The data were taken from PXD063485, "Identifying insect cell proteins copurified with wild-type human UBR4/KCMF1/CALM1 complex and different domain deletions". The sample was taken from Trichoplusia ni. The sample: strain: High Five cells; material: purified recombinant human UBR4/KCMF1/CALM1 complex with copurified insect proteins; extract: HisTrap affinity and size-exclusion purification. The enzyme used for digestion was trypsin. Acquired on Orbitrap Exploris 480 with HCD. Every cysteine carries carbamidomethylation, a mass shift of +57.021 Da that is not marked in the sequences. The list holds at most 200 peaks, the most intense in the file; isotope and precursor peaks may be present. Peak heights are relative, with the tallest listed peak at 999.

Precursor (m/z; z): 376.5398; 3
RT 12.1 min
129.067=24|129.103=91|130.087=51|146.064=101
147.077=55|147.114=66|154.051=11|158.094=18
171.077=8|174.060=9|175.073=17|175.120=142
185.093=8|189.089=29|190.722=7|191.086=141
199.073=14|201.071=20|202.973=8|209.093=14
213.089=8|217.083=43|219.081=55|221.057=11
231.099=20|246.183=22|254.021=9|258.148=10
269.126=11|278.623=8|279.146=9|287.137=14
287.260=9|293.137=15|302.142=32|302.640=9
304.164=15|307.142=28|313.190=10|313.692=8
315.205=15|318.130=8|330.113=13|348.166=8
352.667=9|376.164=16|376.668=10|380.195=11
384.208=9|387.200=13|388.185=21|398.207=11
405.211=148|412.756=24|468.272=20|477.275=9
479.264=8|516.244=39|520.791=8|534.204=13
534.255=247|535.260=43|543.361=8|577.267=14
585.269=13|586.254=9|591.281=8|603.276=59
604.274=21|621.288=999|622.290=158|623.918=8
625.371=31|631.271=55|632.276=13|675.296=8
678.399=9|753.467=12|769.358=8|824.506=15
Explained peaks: 147.114 (y1 +K) | 246.183 (y2 +V) | 625.371 (y5 +HEI) | 313.190 (y5^2+) | 753.467 (y6 +K) | 824.506 (y7 +A) | 412.756 (y7^2+) | 477.275 (y8^2+ +E) | 520.791 (y9^2+ +S) | 175.073 (b2 +SS) | 769.358 (b7) | 129.103 (y1-H2O) | 130.087 (y1-NH3) | 468.272 (y8-H2O^2+) | 147.077 (a2) | 313.692 (y5^2+ iso1)
Plausible peptides:
- SSEAKHEIVK, probability 90%
Elemental formula: C48H82N14O17
Precursor mass error: -0.6 ppm
Intensity explained: 13%
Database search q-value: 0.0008
From protein: Zinc finger protein 608-like isoform X1 (LOC113505134, A0A7E5WT87)
Protein's organism: Trichoplusia ni
Observed mass: 1126.598 Da